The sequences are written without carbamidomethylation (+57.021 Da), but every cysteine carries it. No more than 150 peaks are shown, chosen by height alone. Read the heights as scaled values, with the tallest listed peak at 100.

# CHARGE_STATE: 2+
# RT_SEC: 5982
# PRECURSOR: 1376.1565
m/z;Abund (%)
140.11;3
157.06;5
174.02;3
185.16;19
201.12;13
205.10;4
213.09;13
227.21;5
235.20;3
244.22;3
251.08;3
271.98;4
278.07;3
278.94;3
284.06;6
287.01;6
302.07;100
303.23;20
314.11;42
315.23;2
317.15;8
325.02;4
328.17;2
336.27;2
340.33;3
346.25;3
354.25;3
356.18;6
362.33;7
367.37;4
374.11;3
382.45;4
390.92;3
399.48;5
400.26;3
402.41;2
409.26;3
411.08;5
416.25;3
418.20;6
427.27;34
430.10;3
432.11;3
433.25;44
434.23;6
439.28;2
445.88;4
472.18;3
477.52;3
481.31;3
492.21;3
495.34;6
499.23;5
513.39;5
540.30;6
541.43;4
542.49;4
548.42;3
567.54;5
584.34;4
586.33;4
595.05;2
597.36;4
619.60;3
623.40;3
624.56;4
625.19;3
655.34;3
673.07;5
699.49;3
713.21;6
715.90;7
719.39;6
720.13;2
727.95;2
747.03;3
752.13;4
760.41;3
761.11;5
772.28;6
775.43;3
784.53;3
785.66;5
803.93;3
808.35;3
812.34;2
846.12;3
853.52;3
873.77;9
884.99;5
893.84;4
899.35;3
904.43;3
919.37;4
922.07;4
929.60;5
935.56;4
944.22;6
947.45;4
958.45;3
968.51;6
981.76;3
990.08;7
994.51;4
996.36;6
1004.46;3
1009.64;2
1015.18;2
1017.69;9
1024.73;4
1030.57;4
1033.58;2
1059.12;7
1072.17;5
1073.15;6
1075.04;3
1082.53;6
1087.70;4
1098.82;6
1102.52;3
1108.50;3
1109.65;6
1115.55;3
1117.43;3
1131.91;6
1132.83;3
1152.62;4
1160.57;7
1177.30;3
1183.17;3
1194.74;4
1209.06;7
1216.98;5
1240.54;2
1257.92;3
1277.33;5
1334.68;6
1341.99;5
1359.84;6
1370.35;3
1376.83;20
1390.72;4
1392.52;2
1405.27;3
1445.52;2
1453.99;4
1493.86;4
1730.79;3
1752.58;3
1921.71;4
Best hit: LAELLGYDEEDLSSDRLIQSAMPDA
Confidence: 0.99
PTMs: none
Precursor mass error: +1.0 ppm
Matched intensity: 33%
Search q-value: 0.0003
Source protein: RNA polymerase sigma factor (ecfG, A0A1S1P3C6)
Residues: 220-244
Taxon: Methylorubrum extorquens
Measured neutral mass: 2750.298 Da
Annotated peaks: 157.06 a2 | 185.16 b2 | 205.10 y2 | 302.07 y3 | 314.11 b3 | 409.26 b4-H2O | 427.27 b4 | 433.25 y4 | 434.23 y4 13C | 540.30 b5 | 597.36 b6 | 719.39 y7 | 760.41 b7 | 1004.46 b9 | 1115.55 b10-H2O | 1390.72 y13 | 1730.79 y16-NH3

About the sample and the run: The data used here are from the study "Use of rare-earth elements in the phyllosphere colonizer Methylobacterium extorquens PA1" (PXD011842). The sample is from Methylorubrum extorquens PA1. Conditions of this sample: strain: PA1; material: bacterial cells. Protein digestion was performed with trypsin. Run on Orbitrap Fusion, fragmented with HCD. Low-resolution MS/MS; allow 0.5 m/z on fragment masses.